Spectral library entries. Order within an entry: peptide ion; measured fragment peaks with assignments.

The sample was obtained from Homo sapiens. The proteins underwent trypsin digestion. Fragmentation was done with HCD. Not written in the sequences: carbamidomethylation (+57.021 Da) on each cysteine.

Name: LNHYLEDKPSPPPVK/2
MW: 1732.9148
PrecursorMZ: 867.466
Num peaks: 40
129.103 6 y1-H2O
147.113 9 y1
169.134 6
235.083 5
252.110 11 int. NH
273.135 13 int. HY-CO
280.105 10
301.131 24 int. HY
312.193 7
316.115 8
343.235 22 y3
347.184 17 b3-H2O
348.168 20 b3-NH3
365.194 79 b3
391.235 8 int. PPPV
396.205 8
409.246 6
415.174 8 int. NHY
440.288 57 y4
443.168 8
483.235 8
500.263 16 a4
511.231 10 b4-NH3
519.329 8
528.258 27 b4
537.341 100 y5
624.372 9 y6
641.344 13 b5
658.284 8
721.427 25 y7
753.904 14 y13^2+
770.385 7 b6
849.522 22 y8
858.955 6 prec-NH3^2+
885.413 10 b7
964.548 13 y9
1013.511 7 b8
1093.592 18 y10
1206.676 42 y11
1369.740 37 y12
Posterior probability: 0.99